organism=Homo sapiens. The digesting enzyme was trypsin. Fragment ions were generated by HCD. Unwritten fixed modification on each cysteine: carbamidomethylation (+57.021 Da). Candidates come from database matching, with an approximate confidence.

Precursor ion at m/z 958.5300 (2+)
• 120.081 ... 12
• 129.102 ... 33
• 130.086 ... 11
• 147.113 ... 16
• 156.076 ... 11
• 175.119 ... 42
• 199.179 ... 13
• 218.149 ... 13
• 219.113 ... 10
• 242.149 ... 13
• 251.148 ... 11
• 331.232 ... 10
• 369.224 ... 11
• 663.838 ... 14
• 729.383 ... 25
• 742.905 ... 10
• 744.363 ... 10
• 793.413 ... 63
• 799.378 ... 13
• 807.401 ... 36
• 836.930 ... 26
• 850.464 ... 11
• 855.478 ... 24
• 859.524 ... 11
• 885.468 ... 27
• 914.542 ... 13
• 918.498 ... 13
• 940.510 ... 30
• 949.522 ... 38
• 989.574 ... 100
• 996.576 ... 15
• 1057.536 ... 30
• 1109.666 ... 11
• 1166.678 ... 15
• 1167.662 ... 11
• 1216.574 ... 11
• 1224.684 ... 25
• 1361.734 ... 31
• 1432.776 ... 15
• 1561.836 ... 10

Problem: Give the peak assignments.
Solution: 147.113 = y1 +K, 218.149 = y2 +A, 331.232 = y3 +L, 859.524 = y8, 996.576 = y9 +H, 1109.666 = y10 +L, 1224.684 = y11 +D, 1361.734 = y12 +H, 1432.776 = y13 +A, 1561.836 = y14 +E, 807.401 = b7, 1057.536 = b9 +LH, 729.383 = b13 2+, 793.413 = b14 2+ +Q, 885.468 = b16 2+ +LA, 129.102 = y1-H2O, 130.086 = y1-NH3, 836.930 = y15-NH3 2+, 663.838 = b12-H2O 2+, 199.179 = a2, 949.522 = prec-H2O 2+, 242.149 = LQ internal, 251.148 = LH internal

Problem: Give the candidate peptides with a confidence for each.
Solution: LLQEAHDLHLSSLQLAK
How sure: high

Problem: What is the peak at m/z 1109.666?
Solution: Peak at m/z 1109.666, assigned y10: the last 10 residues (LHLSSLQLAK), charge 1+.

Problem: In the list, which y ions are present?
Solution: y1, y2, y3, y8, y9, y10, y11, y12, y13 and y14.

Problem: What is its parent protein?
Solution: Amyloid protein-binding protein 2 (APPBP2, Q92624), residues 402 to 418.